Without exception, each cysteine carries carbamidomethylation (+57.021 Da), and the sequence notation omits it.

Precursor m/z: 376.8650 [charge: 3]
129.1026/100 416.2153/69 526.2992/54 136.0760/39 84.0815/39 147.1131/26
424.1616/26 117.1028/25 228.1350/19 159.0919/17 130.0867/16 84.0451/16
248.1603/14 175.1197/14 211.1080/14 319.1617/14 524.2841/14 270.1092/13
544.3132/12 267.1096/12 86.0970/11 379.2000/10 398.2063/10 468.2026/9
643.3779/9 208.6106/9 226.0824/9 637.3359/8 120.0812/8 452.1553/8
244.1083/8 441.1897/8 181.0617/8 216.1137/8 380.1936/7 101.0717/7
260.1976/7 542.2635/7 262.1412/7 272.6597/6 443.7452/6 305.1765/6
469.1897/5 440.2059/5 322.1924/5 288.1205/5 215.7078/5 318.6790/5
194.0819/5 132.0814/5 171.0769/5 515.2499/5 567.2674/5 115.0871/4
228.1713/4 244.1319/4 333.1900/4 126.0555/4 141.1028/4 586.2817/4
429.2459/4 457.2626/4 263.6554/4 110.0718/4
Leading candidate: QNGWVKPGDK - 99%
PTMs: none
Mass error: +0.7 ppm
Matched intensity: 57%
Cleavages seen: 7 of 9
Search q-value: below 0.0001
Order not fixed by the main ion series: Q1-N2, G3-W4
Marked peaks:
129.1026/100[y(1)-H2O] 416.2153/69[y(4)] 526.2992/54[y(5)-H2O] 136.0760/39[?] 84.0815/39[immonium K-NH3] 147.1131/26[y(1)]
424.1616/26[?] 117.1028/25[?] 228.1350/19[?] 159.0919/17[immonium W] 130.0867/16[y(1)-NH3] 84.0451/16[immonium Q-NH3]
248.1603/14[?] 175.1197/14[?] 211.1080/14[?] 319.1617/14[y(3)] 524.2841/14[?] 270.1092/13[internal PGD]
544.3132/12[y(5)] 267.1096/12[?] 86.0970/11[?] 379.2000/10[?] 398.2063/10[y(4)-H2O] 468.2026/9[b(4)-H2O]
643.3779/9[y(6)] 208.6106/9[y(4) 2+] 226.0824/9[b(2)-NH3] 637.3359/8[?] 120.0812/8[?] 452.1553/8[?]
244.1083/8[?] 441.1897/8[?] 181.0617/8[?] 216.1137/8[?] 380.1936/7[?] 101.0717/7[a(1)]
260.1976/7[?] 542.2635/7[?] 262.1412/7[y(2)] 272.6597/6[y(5) 2+] 443.7452/6[y(8) 2+] 305.1765/6[?]
469.1897/5[b(4)-NH3] 440.2059/5[?] 322.1924/5[y(6) 2+] 288.1205/5[?] 215.7078/5[?] 318.6790/5[?]
194.0819/5[?] 132.0814/5[?] 171.0769/5[?] 515.2499/5[?] 567.2674/5[b(5)-H2O] 115.0871/4[?]
228.1713/4[?] 244.1319/4[y(2)-H2O] 333.1900/4[?] 126.0555/4[?] 141.1028/4[?] 586.2817/4[?]
429.2459/4[?] 457.2626/4[?] 263.6554/4[y(5)-H2O 2+] 110.0718/4[?]
Probable second peptide in the scan: KDVDGAYMTK [z=3] - y(2) 248.1603, y(3) 379.2000, b(5) 515.2499, y(4) 542.2635, b(6) 586.2817

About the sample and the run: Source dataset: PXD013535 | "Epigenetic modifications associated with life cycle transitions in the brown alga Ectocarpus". Sample from Ectocarpus siliculosus. Recorded for this sample: strain: Ec32; material: histones from isolated nuclei; extract: acid-extracted histones, SDS-PAGE gel band, protease digest. Digested with trypsin. Precursors were fragmented using HCD; instrument: Q Exactive HF-X.